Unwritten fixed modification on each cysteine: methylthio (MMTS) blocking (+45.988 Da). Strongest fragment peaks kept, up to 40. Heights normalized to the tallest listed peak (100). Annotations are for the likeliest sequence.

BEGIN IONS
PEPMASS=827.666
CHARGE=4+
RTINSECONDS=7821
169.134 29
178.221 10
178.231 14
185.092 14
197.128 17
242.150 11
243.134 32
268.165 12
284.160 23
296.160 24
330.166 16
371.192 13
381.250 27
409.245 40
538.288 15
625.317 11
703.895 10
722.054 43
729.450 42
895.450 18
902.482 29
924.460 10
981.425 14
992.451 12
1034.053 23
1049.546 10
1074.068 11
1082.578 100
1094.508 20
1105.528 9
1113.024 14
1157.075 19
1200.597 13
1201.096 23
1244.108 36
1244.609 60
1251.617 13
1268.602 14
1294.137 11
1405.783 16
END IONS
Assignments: 169.134 internal PV-CO, 185.092 internal SP, 197.128 internal PV, 243.134 internal LE, 268.165 a3, 284.160 internal SPV, 296.160 b3, 330.166 internal LES, 371.192 internal SPVS, 381.250 a4, 409.245 b4, 538.288 b5, 625.317 b6, 722.054 y20^3, 729.450 y7, 1034.053 y19^2, 1074.068 y20-NH3^2, 1082.578 y20^2, 1157.075 y21^2, 1200.597 y22^2, 1201.096 y22^2 M+1, 1244.108 y23^2, 1244.609 y23^2 M+1, 1405.783 y13
Potential peptides: {"(-17.03)-QAILESPVSSCPPELANHPDAQHKPGTILTK": "90%"}
PTMs: cyclisation to pyroglutamate on the N-terminus; Calculated mass: 3306.6377 Da; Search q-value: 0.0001; Protein's organism: Mus musculus; Precursor neutral mass: 3306.635 Da; Order not shown by the fragments: Q1-I3, P7-V8, P13-H18, P19-K24, P25-K31

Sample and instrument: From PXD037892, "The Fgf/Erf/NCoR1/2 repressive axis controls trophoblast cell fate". Taxonomy: Mus musculus. Conditions of this sample: strain: TSGFP trophoblast stem cell line; material: trophoblast stem cells; genotype: Tbl1x-3xFlag overexpression; treatment: PD0325901; dose: 3 µM; extract: anti-FLAG co-immunoprecipitation of nuclear extract, on-bead digest; method: Orbitrap Fusion Lumos. Proteolysis: trypsin. Tandem mass spectra were obtained by HCD.